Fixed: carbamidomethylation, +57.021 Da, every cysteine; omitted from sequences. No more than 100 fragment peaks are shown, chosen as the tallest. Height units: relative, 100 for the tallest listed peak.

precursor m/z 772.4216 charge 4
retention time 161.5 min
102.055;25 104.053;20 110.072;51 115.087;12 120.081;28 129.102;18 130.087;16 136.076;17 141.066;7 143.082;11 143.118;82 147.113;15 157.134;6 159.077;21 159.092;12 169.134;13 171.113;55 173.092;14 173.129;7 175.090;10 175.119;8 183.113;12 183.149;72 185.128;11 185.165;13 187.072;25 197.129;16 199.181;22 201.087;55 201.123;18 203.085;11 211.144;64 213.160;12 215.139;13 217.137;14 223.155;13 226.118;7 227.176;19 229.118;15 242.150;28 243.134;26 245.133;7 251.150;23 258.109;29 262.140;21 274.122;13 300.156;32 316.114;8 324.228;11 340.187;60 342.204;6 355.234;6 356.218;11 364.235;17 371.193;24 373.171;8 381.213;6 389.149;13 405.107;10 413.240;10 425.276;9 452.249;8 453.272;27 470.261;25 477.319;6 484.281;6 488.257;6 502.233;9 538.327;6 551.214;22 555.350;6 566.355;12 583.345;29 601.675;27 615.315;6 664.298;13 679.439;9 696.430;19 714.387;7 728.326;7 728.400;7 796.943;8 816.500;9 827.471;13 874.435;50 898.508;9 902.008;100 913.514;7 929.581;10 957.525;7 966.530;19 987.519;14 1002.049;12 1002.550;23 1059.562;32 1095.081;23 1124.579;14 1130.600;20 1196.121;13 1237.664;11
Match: GLAEVIIMAADAEPLEIILHLPLLCEDK (0.99)
Mods: only the fixed ones | Precursor mass error: +4.2 ppm | Matched intensity: 88% | Cleavages seen: 21 of 27 | Protein: Bm14055, isoform a (Bm14055, A0A1P6BMC5) | Neutral mass: 3085.657 Da
Identified fragments: {"immonium E": 102.055, "immonium M": 104.053, "immonium H": 110.072, "int(AA-CO)": 115.087, "y_1-H2O": 129.102, "y_1-NH3": 130.087, "int(AA)": 143.082, "a_2": 143.118, "y_1": 147.113, "int(LA-CO)": 157.134, "int(AD-CO)": 159.077, "b_2": 171.113, "int(AE-CO)": 173.092, "int(MA-CO)": 175.090, "int(PL-CO)": 183.149, "int(LA)": 185.128, "int(VI-CO)": 185.165, "int(AD)": 187.072, "int(II-CO)": 199.181, "int(AE)": 201.087, "int(EV-CO)": 201.123, "int(MA)": 203.085, "int(PL)": 211.144, "int(VI)": 213.160, "int(LE-CO)": 215.139, "int(IM-CO)": 217.137, "int(LH-CO)": 223.155, "int(II)": 227.176, "int(EV)": 229.118, "b_3": 242.150, "int(LE)": 243.134, "int(IM)": 245.133, "int(LH)": 251.150, "int(AAD)": 258.109, "y_2": 262.140, "int(LC)": 274.122, "int(AEV)": 300.156, "int(DAE)": 316.114, "int(LPL)": 324.228, "int(EPL)": 340.187, "int(EVI)": 342.204, "int(LEI)": 356.218, "int(ILH)": 364.235, "b_4": 371.193, "y_3-H2O": 373.171, "int(MAAD)": 389.149, "int(CED)": 405.107, "int(LAEV)": 413.240, "b_5-H2O": 452.249, "int(PLEI)": 453.272, "b_5": 470.261, "int(IILH)": 477.319, "y_4": 551.214, "a_6": 555.350, "int(PLEII)": 566.355, "b_6": 583.345, "y_15 3+": 601.675, "y_5": 664.298, "int(PLEIIL)": 679.439, "b_7": 696.430, "int(PLLCED)": 728.326, "y_13 2+": 796.943, "b_8": 827.471, "y_7": 874.435, "b_9": 898.508, "y_15 2+": 902.008, "y_16-H2O 2+": 957.525, "y_16 2+": 966.530, "y_8": 987.519, "y_17 2+": 1002.049, "y_17 2+ isotope": 1002.550, "y_18 2+": 1059.562, "y_19 2+": 1095.081, "y_9": 1124.579, "y_20 2+": 1130.600, "y_21 2+": 1196.121, "y_10": 1237.664}

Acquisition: Sample: Brugia malayi. Experimental condition: material: microfilariae; time: microfilariae; treatment: PNGase F deglycosylation in 18O water; extract: total tryptic peptides (no enrichment). Proteolysis was carried out with trypsin. Spectra were recorded on Q Exactive using HCD fragmentation.